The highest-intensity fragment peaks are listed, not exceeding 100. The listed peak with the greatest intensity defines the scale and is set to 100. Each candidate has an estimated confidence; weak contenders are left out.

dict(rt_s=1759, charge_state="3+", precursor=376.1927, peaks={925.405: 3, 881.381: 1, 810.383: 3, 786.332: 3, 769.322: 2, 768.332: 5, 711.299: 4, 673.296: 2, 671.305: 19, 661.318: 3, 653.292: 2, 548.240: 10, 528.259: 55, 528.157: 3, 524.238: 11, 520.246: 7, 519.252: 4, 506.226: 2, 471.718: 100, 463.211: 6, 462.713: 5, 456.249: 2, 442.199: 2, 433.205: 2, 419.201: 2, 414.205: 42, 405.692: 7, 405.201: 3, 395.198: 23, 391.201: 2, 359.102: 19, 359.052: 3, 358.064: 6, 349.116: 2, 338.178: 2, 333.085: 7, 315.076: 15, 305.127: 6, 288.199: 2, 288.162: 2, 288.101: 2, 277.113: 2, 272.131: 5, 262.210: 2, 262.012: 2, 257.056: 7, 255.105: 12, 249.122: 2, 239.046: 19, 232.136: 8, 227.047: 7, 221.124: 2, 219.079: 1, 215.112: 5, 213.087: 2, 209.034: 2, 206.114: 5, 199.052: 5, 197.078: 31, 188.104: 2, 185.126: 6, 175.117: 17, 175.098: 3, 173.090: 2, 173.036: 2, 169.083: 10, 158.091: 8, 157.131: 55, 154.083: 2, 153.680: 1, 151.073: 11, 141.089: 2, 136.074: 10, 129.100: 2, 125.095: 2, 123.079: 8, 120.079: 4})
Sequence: ALDRFEYGR (0.99)
Calculated mass: 1125.5567 Da
Bond coverage: 8 of 8
Stretches of unproven order: none
Fragment assignments: 120.079 immonium F; 136.074 immonium Y; 157.131 a2; 158.091 y1-NH3; 175.117 y1; 185.126 b2; 215.112 y2-NH3; 232.136 y2; 272.131 int(DR); 277.113 int(FE); 395.198 y3; 405.201 y6-H2O++; 405.692 y6-NH3++; 414.205 y6++; 456.249 b4; 462.713 y7-H2O++; 471.718 y7++; 506.226 y4-H2O; 519.252 y8-H2O++; 524.238 y4; 528.259 y8++; 548.240 int(DRFE); 653.292 y5-H2O; 671.305 y5; 810.383 y6-NH3; 925.405 y7-NH3

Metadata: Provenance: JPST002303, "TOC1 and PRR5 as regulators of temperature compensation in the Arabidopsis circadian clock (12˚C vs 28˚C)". organism=Arabidopsis thaliana. Protein cleavage by trypsin. Instrument used: Orbitrap Exploris 480. Fragmentation used: HCD.